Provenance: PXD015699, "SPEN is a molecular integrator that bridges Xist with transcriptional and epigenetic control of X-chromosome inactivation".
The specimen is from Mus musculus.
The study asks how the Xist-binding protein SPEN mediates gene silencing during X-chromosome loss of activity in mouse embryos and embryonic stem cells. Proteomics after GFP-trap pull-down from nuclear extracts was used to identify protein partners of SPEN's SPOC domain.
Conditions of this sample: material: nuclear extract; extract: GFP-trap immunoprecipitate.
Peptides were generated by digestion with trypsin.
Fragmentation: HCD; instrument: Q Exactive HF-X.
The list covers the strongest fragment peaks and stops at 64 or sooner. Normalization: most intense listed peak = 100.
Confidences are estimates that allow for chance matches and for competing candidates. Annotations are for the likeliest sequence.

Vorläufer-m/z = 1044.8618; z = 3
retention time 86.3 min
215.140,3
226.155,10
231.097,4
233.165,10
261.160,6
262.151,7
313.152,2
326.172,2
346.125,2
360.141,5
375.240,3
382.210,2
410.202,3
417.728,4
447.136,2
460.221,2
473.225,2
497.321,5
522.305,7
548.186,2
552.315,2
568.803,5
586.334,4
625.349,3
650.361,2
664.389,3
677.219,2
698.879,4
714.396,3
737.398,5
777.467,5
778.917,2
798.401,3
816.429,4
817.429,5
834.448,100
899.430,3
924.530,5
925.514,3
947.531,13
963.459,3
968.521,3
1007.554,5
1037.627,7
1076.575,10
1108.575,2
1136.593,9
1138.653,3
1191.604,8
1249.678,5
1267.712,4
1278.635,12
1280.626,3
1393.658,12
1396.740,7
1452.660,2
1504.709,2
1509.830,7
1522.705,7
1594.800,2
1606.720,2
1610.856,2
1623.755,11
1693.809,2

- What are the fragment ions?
  internal IT: 215.140
internal PK: 226.155
internal TE: 231.097
a2: 233.165
b2: 261.160
y2: 262.151
internal PSQ: 313.152
internal TED: 346.125
internal TEE: 360.141
y3: 375.240
y7^2: 417.728
internal EDSD: 447.136
internal PSQF: 460.221
internal ITEE: 473.225
y4: 522.305
internal PNLNI: 552.315
b11-H2O^2: 625.349
y5: 650.361
b12^2: 698.879
y6: 737.398
y7-H2O: 816.429
y7-NH3: 817.429
y7: 834.448
b8: 924.530
y8: 947.531
b9: 1037.627
y9: 1076.575
b10: 1138.653
y10: 1191.604
b11: 1267.712
y11: 1278.635
y12: 1393.658
b12: 1396.740
y13-H2O: 1504.709
b13: 1509.830
y13: 1522.705
y14-NH3: 1606.720
y14: 1623.755

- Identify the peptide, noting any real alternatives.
  IFPKPNLNITEEITEDSDEIPSQFISR
Confidence: very strong
Alternatives: none in contention

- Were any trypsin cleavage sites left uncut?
  None.

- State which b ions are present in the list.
  b2, b8, b9, b10, b11, b12 and b13.

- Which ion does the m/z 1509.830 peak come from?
  The ion at m/z 1509.830 is b13, corresponding to the first 13 residues (IFPKPNLNITEEI), charge 1+.

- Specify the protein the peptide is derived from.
  RNA-binding region-containing protein 3 (Rnpc3, Q3UZ01), residues 363 to 389.